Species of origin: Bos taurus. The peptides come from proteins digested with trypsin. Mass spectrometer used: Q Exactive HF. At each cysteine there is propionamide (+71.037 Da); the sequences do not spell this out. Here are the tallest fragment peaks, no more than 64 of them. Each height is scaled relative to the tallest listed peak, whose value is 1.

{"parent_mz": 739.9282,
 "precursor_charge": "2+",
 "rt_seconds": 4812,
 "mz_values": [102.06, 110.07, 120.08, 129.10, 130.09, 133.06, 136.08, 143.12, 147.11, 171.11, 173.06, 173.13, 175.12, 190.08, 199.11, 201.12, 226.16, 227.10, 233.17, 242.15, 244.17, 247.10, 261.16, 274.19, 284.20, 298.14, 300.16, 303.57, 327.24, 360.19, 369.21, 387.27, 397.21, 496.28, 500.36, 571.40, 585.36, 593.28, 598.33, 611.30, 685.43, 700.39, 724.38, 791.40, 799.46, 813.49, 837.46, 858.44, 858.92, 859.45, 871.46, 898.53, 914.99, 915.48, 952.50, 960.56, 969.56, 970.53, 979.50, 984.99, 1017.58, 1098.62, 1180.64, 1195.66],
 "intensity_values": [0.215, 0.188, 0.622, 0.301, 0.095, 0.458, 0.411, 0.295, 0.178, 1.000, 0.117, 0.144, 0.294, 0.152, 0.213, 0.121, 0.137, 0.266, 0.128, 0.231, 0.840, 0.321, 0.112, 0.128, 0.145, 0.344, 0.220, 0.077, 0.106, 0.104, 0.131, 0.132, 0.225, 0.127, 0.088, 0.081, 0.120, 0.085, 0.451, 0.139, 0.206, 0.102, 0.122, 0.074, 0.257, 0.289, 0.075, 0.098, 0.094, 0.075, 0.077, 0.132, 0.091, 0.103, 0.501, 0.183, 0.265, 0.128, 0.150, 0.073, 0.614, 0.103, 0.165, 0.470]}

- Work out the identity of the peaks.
  147.11: y1, 244.17: y2, 585.36: y5, 700.39: y6, 799.46: y7, 898.53: y8, 969.56: y9, 1098.62: y10, 1195.66: y11, 598.33: y11++, 171.11: b2, 284.20: b3, 129.10: y1-H2O, 130.09: y1-NH3, 226.16: y2-H2O, 143.12: a2, 298.14: int. PEA, 397.21: int. PEAV, 496.28: int. PEAVV, 611.30: int. PEAVVD, 102.06: immonium E

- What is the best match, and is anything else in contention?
  1. AVIPEAVVDILDPK (prob. 99%)
Probably mixed in: LGEYGFQNALIVR, 2+, precursor 740.40. Ions: 175.12: y1, 274.19: y2, 300.16: b3, 387.27: y3, 500.36: y4, 571.40: y5, 685.43: y6, 813.49: y7, 960.56: y8, 1017.58: y9, 1180.64: y10